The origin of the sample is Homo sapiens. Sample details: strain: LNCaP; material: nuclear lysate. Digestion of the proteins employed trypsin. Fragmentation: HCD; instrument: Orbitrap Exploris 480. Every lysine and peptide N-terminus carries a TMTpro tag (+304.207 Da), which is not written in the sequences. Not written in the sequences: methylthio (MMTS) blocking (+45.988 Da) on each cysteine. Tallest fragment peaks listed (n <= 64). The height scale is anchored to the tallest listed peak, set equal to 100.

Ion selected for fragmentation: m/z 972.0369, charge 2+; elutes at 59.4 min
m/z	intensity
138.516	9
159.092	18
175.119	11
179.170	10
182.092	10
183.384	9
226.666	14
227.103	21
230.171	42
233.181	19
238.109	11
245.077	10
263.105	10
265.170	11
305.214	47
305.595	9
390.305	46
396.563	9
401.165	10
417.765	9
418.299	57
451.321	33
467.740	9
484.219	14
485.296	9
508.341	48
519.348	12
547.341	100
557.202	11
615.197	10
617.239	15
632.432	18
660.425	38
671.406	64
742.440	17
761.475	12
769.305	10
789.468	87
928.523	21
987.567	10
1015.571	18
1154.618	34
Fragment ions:
451.321	y1 +K
508.341	y2 +G
671.406	y3 +Y
742.440	y4 +A
928.523	y5 +W
1154.618	y7 +PE
418.299	b1 +L
547.341	b2 +E
660.425	b3 +I
789.468	b4 +E
1015.571	b6 +PE
390.305	a1
519.348	a2
632.432	a3
761.475	a4
987.567	a6
227.103	int(EP)
484.219	int(PEWA)
159.092	imm. W
305.214	whole tag
Likeliest peptide: LEIEPEWAYGK
ID confidence: 0.99
Modifications: only the fixed ones; Molecular formula: C79[13C]14H141N15[15N]4O25; Precursor error: -5.4 ppm; Share of listed intensity explained: 73%; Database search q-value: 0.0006; Protein match: Peptidyl-prolyl cis-trans isomerase FKBP3 (FKBP3, Q00688); Residues: 190-200; Taxon: Homo sapiens; Neutral mass: 1942.059 Da; Order taken from the database: P5-E6